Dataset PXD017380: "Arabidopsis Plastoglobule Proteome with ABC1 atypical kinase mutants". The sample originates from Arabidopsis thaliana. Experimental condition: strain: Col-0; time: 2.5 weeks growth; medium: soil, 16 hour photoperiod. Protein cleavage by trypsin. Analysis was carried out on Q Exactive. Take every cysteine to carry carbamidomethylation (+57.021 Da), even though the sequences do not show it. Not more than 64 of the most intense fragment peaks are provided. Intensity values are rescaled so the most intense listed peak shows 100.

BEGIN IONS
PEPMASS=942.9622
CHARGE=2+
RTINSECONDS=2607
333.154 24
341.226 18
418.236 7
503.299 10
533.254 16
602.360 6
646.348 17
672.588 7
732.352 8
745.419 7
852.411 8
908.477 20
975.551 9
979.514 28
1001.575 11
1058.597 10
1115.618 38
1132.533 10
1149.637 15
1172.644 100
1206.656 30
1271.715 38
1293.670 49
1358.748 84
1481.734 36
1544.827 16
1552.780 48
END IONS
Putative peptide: NFAAGMSGGIAYVLDVDGK
How sure: 0.99
Competing matches: none
Matched intensity: 45%
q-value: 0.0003
Precursor neutral mass: 1883.910 Da
Fragment assignments: 1293.670: y13, 1552.780: y16, 1481.734: y15, 1206.656: y12, 979.514: y9, 333.154: b3, 908.477: y8, 646.348: y6, 533.254: y5, 1149.637: y11, 732.352: y15-H2O²⁺, 418.236: y4, 745.419: y7